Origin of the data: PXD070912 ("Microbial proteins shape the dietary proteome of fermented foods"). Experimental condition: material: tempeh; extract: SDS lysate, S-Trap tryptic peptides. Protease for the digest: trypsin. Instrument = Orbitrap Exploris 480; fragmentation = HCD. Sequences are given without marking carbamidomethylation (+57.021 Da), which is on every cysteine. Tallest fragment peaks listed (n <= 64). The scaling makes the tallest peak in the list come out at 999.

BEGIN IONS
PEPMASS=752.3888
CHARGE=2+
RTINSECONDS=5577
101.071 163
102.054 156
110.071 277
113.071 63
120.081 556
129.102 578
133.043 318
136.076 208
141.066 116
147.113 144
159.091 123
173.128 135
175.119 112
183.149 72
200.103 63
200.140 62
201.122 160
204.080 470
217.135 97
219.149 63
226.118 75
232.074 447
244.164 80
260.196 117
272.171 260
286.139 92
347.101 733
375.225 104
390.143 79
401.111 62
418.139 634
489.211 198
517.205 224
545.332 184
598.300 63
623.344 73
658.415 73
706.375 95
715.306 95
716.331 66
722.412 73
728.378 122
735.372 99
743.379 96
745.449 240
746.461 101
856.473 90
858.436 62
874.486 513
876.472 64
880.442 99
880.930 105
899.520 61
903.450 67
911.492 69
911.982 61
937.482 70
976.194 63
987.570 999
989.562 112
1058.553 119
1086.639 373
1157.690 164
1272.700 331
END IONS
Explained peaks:
y1 +K	147.113
y2 +I	260.196
y3 +D	375.225
y5 +GL	545.332
y6 +L	658.415
y7 +S	745.449
y8 +E	874.486
y9 +I	987.570
y10 +V	1086.639
y12 +DA	1272.700
b2 +CA	232.074
b3 +D	347.101
b4 +A	418.139
b5 +V	517.205
y1-H2O	129.102
y8-H2O	856.473
a1	133.043
a2	204.080
a4	390.143
a5	489.211
p-H2O^2	743.379
SL-CO internal	173.128
SL internal	201.122
DAV internal	286.139
immonium E	102.054
Best hit: CADAVIESLGLDIK 99%
Modifications: only the fixed ones
Molecular formula: C64H110N16O23S
Theoretical neutral mass: 1502.7650 Da
Matched intensity: 63%
Bond coverage: 11 of 13
Precursor neutral mass: 1502.763 Da